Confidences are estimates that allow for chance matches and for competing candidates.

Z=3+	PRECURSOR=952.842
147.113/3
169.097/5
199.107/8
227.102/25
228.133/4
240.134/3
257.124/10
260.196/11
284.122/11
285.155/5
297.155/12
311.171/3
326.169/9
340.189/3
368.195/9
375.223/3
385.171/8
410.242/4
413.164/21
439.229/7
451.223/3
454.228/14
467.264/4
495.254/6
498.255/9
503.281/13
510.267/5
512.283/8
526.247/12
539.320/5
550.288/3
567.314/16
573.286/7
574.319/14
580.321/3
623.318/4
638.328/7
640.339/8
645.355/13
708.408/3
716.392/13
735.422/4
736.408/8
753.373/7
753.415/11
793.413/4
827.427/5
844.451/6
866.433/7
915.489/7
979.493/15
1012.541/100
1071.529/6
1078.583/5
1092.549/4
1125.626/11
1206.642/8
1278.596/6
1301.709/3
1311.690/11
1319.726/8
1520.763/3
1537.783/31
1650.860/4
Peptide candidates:
#1 AGQVGVQLPEVQLPEGELPAQAAAGADLK 99%
Modifications: none | Formula: C125H206N34O42 | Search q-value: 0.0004 | From protein: Protein AHNAK2 isoform X2 (Ahnak2, A0A9J7FZR3) | Species: Cricetulus griseus | Observed mass: 2855.504 Da | Order not fixed by the main ion series: A1-Q3, V4-V6, L8-V11, P14-E15, G16-E17, G25-A26
Annotation:
147.113	y1
260.196	y2
375.223	y3
503.281	y5
574.319	y6
645.355	y7
716.392	y8
844.451	y9
915.489	y10
1012.541	y11
1125.626	y12
1311.690	y14
1537.783	y16
1650.860	y17
257.124	b3
512.283	b6
640.339	b7
1078.583	b11
1206.642	b12
1319.726	b13
827.427	y9-NH3
498.255	y11-NH3²⁺
1520.763	y16-NH3
495.254	b6-NH3
623.318	b7-NH3
1301.709	b13-H2O
169.097	internal PA
199.107	internal PE-CO
227.102	internal PE
228.133	internal QV
284.122	internal PEG
285.155	internal GQV
297.155	internal PAQ
326.169	internal PEV
368.195	internal PAQA
413.164	internal PEGE
439.229	internal PAQAA
454.228	internal PEVQ
510.267	internal PAQAAA
526.247	internal PEGEL
567.314	internal PEVQL

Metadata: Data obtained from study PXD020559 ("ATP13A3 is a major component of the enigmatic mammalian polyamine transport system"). The sample was sourced from Cricetulus griseus. Recorded for this sample: strain: CHO cells; material: cells; extract: membrane fraction. Proteins were digested with trypsin. Instrument of acquisition: Q Exactive HF. These are deconvoluted peaks, so an ion of higher charge, the precursor included, can appear at its 1+ m/z.